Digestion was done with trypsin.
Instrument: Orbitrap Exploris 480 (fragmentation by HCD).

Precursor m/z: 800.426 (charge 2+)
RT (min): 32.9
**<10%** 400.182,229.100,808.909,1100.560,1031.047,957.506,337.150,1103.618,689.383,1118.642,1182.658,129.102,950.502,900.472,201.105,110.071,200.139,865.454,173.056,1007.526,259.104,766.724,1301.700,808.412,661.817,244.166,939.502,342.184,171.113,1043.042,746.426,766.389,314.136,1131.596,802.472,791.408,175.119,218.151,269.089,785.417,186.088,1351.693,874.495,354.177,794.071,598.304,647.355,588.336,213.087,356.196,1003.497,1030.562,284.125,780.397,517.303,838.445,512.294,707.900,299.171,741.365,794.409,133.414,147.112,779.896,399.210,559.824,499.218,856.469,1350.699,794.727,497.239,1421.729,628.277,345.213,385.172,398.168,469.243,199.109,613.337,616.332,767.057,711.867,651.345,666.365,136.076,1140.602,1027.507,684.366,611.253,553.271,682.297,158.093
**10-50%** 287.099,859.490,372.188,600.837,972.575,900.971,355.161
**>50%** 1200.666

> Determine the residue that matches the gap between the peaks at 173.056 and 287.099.
The step is 114.043; asparagine (N) has residue mass 114.043 and matches it.

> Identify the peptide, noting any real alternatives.
GDNIPMIGLTATATPK (confidence 0.99)

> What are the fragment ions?
129.102 (y1-H2O) | 147.112 (y1) | 171.113 (IG internal) | 173.056 (b2) | 199.109 (TP internal) | 201.105 (PM-CO internal) | 229.100 (PM internal) | 244.166 (y2) | 259.104 (a3) | 269.089 (b3-H2O) | 287.099 (b3) | 342.184 (IPM internal) | 345.213 (y3) | 372.188 (a4) | 400.182 (b4) | 469.243 (a5) | 497.239 (b5) | 512.294 (PMIGL internal) | 517.303 (y5) | 588.336 (y6) | 600.837 (y12²⁺) | 611.253 (b6-NH3) | 613.337 (PMIGLT internal) | 628.277 (b6) | 689.383 (y7) | 741.365 (b7) | 802.472 (y8) | 859.490 (y9) | 972.575 (y10) | 1103.618 (y11) | 1182.658 (y12-H2O) | 1200.666 (y12)

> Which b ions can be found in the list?
b2, b3, b4, b5, b6 and b7.

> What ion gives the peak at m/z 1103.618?
The annotation at m/z 1103.618 is y11, which stands for the last 11 residues (MIGLTATATPK), charge 1+.

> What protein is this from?
DNA helicase RecQ (Celly_0030, F0RFC3, Cellulophaga lytica), residues 171 to 186.